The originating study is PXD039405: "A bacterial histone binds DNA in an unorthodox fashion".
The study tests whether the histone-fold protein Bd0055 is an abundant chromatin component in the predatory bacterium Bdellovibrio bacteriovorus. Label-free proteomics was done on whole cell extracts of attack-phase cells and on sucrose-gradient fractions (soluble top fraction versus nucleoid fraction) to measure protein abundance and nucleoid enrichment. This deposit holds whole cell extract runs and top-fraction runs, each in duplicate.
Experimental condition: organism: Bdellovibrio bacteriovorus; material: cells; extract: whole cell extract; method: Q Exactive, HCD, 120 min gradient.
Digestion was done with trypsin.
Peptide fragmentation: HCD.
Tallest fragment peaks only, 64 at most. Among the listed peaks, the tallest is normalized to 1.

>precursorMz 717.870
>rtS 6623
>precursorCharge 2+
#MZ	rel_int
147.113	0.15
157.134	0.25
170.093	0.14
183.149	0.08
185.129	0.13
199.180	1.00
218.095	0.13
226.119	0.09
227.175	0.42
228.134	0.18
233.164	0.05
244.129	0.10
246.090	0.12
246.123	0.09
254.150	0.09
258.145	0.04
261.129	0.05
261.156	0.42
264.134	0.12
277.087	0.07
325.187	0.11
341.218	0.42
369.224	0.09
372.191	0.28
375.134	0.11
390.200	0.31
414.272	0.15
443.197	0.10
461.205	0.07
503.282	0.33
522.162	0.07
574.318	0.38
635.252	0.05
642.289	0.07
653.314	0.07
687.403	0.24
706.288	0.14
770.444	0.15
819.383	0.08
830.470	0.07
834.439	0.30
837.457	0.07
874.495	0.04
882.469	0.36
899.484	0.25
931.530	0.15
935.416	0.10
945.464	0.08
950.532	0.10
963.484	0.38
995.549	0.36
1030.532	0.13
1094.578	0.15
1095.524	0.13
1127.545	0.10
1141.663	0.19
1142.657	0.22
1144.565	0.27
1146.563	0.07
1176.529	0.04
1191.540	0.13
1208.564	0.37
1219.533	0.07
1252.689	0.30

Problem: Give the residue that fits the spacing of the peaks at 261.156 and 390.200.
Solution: The residue mass of glutamate (E) is 129.043, which matches the gap of 129.044.

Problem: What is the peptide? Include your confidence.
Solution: LLNMEM(ox)LAIENK, probability 99%

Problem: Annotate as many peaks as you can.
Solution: y1 147.113, internal LA-CO 157.134, internal LA 185.129, a2 199.180, internal NM-CO 218.095, b2 227.175, internal LN 228.134, y2-NH3 244.129, internal NM 246.090, internal M(ox)L 261.129, y2 261.156, internal EM(ox) 277.087, b3 341.218, y3-H2O 372.191, internal NME 375.134, y3 390.200, internal EM(ox)LA 461.205, y4 503.282, y5 574.318, y6 687.403, y7-CH4SO 770.444, y7 834.439, y8-CH4SO 899.484, y8-H2O 945.464, y8 963.484, y10-CH4SO 1144.565, y10-NH3 1191.540, y10 1208.564

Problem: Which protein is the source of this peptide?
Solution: Uncharacterized protein (Bd2227, Q6MKZ9, Bdellovibrio bacteriovorus), residues 45 to 56.

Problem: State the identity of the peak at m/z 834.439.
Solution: The peak at m/z 834.439 is y7: the last 7 residues (MLAIENK), charge 1+.

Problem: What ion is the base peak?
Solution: The ion at m/z 199.180 is a2, corresponding to the first 2 residues (LL), charge 1+, minus CO.

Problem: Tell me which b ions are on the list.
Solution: b2 and b3.